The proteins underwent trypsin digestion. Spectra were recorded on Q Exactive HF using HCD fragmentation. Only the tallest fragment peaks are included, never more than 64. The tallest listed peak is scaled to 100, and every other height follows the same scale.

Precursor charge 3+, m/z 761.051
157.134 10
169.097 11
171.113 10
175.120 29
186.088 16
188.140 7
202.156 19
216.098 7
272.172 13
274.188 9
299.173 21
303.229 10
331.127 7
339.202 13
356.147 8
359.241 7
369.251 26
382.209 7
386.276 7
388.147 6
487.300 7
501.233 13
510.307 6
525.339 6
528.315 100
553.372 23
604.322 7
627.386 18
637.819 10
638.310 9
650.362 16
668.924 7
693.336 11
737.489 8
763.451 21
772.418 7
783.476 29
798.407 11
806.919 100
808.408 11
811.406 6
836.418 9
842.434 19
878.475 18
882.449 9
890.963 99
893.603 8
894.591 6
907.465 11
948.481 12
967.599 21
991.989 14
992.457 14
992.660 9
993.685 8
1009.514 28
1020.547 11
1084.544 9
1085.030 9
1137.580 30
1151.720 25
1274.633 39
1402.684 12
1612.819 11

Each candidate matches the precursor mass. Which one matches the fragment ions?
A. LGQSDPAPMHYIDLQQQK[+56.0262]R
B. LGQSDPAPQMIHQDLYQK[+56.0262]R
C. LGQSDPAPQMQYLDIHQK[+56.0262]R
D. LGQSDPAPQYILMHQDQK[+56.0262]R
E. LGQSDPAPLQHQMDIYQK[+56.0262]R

E, sequence LGQSDPAPLQHQMDIYQK[+56.0262]R.

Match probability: 0.90
Annotation: {"806.919": "y(12)^2", "890.963": "y(14)^2", "1274.633": "y(9)", "1137.580": "y(8)", "175.120": "y(1)", "1009.514": "y(7)", "299.173": "b(3)", "763.451": "y(5)", "842.434": "y(13)^2", "878.475": "y(6)", "650.362": "y(4)", "186.088": "internal-GQ", "991.989": "y(16)^2", "501.233": "b(5)", "339.202": "internal-PLQ", "1402.684": "y(10)", "948.481": "y(15)^2", "1612.819": "y(12)", "169.097": "internal-PA", "693.336": "b(13)-H2O^2", "798.407": "y(12)-NH3^2", "637.819": "y(9)^2", "171.113": "b(2)", "1084.544": "y(18)^2", "882.449": "y(14)-NH3^2", "331.127": "internal-QSD", "487.300": "y(3)", "216.098": "internal-QS", "359.241": "y(2)", "604.322": "internal-PLQHQ", "388.147": "internal-GQSD"}